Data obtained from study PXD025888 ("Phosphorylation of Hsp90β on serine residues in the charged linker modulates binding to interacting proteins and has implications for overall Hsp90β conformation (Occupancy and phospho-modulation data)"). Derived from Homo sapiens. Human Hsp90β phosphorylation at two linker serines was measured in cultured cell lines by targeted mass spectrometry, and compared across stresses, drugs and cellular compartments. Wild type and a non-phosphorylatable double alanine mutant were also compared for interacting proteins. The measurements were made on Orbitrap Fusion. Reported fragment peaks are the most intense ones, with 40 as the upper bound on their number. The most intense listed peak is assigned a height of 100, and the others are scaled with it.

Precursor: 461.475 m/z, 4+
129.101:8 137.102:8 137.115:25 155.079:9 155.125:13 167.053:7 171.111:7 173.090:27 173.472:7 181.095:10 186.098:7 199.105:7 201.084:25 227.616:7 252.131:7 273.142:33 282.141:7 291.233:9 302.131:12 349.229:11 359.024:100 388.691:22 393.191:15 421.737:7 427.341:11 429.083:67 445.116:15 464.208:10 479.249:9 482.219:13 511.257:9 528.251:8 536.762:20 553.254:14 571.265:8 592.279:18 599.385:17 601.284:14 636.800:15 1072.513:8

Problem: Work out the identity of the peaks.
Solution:
m/z 155.125: y1
m/z 291.233: y2
m/z 427.341: y3
m/z 599.385: y5
m/z 421.737: y7 2+
m/z 479.249: y8 2+
m/z 1072.513: y9
m/z 536.762: y9 2+
m/z 601.284: y10 2+
m/z 636.800: y11 2+
m/z 201.084: b2
m/z 302.131: b3
m/z 571.265: b6
m/z 137.115: y1-H2O
m/z 528.251: y9-NH3 2+
m/z 592.279: y10-H2O 2+
m/z 553.254: b6-H2O
m/z 173.090: a2

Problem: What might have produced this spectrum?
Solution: AETPTAAEDDNEGDK[Label:13C(6)15N(2)]K[Label:13C(6)15N(2)]K[Label:13C(6)15N(2)]
Estimated confidence: 0.99

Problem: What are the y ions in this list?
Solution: y1, y2, y3, y5, y7, y8, y9, y10 and y11.

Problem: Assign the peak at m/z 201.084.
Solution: The peak at m/z 201.084 is b2: the first 2 residues (AE), charge 1+.

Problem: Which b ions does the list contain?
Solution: b2, b3 and b6.